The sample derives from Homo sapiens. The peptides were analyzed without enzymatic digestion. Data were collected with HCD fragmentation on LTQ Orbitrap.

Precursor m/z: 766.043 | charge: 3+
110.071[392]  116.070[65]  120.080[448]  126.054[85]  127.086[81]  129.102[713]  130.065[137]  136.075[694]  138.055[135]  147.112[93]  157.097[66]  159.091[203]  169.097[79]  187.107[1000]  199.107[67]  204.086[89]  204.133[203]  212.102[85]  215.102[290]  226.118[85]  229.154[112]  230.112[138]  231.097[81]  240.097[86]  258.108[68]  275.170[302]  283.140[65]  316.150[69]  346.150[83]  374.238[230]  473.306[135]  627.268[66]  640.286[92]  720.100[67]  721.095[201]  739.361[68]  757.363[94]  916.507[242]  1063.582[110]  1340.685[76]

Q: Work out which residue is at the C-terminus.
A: The residue is lysine (K).

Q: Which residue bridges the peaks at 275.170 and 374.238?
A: The two peaks differ by 99.068; this matches valine (V), residue mass 99.068.

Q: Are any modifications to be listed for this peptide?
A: No modifications to list.

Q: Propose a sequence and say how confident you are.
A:
  DVTQNNFHNYFGGSEIVVAGK: 90%

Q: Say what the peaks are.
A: 187.107 a2, 129.102 y1-H2O, 136.075 imm(Y), 120.080 imm(F), 110.071 imm(H), 275.170 y3, 215.102 b2, 916.507 y10, 374.238 y4, 204.133 y2, 230.112 int. TQ, 473.306 y5, 1063.582 y11, 147.112 y1, 212.102 int. TQ-H2O, 1340.685 y13, 316.150 b3